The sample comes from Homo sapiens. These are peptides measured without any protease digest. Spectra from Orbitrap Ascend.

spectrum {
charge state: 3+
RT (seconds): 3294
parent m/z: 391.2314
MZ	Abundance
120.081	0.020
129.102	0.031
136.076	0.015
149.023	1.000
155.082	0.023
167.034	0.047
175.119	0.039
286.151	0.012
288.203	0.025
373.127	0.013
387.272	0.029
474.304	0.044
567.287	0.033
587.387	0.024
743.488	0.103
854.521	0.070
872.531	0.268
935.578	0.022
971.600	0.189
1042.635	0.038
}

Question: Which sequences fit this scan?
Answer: EAVERLSVLR
Confidence: 99%
Other candidates: none close

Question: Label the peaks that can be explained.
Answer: 872.531 (y(7)); 971.600 (y(8)); 743.488 (y(6)); 854.521 (y(7)-H2O); 474.304 (y(4)); 175.119 (y(1)); 1042.635 (y(9)); 567.287 (b(5)-H2O); 387.272 (y(3)); 288.203 (y(2)); 587.387 (y(5)); 286.151 (int. ER)